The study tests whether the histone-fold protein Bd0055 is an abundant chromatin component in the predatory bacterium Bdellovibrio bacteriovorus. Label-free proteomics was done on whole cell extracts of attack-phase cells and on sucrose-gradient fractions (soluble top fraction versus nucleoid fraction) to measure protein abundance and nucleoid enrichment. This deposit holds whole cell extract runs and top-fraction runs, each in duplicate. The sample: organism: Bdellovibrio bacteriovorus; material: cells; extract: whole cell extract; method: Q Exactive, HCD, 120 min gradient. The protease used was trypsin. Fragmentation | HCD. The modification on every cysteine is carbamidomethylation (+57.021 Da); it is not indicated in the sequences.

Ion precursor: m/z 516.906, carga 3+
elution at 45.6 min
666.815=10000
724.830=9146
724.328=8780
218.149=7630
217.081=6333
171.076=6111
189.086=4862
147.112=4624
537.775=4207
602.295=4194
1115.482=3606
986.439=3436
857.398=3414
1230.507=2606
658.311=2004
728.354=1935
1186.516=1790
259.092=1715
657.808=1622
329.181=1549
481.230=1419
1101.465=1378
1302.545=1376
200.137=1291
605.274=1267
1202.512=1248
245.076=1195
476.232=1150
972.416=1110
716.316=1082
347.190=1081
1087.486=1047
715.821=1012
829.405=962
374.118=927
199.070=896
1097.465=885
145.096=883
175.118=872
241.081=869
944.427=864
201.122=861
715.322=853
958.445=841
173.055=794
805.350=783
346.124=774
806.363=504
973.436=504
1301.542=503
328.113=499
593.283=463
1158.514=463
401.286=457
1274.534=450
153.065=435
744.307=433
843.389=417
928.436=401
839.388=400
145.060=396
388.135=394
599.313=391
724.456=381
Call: TDEEIRAEEEEAK (0.99)
Modified residues: none; Backbone bonds with an ion: 11 of 12; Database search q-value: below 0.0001; Source protein: ATP-dependent Clp protease ATP-binding subunit ClpX (clpX, Q6MH12); Neutral mass: 1547.696 Da
Explained peaks: 147.112: y_1, 189.086: a_2, 199.070: b_2-18, 200.137: y_2-18, 201.122: y_2-17, 217.081: b_2, 218.149: y_2, 241.081: internal EE-18, 245.076: internal DE, 259.092: internal EE, 328.113: b_3-18, 329.181: y_3-18, 346.124: b_3, 347.190: y_3, 374.118: internal DEE, 388.135: internal EEE, 476.232: y_4, 481.230: y_8^2, 537.775: y_9^2, 593.283: y_10-18^2, 602.295: y_10^2, 605.274: y_5, 657.808: y_11-18^2, 658.311: y_11-18^2 13C, 666.815: y_11^2, 715.322: y_12-18^2, 715.821: y_12-17^2, 716.316: y_12-17^2 13C, 724.328: y_12^2, 724.830: y_12^2 13C, 805.350: y_7, 944.427: b_8, 1202.512: b_10